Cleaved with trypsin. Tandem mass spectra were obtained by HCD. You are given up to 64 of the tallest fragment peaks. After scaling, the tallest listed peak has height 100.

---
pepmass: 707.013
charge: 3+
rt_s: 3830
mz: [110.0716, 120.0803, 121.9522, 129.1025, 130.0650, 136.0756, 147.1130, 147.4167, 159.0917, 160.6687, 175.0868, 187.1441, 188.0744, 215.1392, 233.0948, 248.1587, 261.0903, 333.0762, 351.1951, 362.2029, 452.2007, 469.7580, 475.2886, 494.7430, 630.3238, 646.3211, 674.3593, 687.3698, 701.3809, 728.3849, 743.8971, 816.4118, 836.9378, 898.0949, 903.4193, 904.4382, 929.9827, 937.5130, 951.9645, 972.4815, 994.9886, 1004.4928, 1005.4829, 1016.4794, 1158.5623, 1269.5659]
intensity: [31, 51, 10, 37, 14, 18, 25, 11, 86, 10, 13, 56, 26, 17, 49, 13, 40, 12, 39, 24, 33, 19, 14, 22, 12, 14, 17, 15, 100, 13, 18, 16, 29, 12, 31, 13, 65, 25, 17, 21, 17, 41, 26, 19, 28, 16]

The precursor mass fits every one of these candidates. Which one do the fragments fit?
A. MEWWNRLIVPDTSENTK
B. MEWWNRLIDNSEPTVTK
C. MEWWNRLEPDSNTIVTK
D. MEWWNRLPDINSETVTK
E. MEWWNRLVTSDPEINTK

Answer: E

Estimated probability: 0.99
Fragment matches: {"147.1130": "y1", "248.1587": "y2", "362.2029": "y3", "475.2886": "y4", "701.3809": "y6", "351.1951": "y6++", "816.4118": "y7", "1004.4928": "y9", "743.8971": "y13++", "836.9378": "y14++", "929.9827": "y15++", "261.0903": "b2", "452.2007": "b6++", "1016.4794": "b7", "129.1025": "y1-H2O", "233.0948": "a2", "159.0917": "imm(W)"}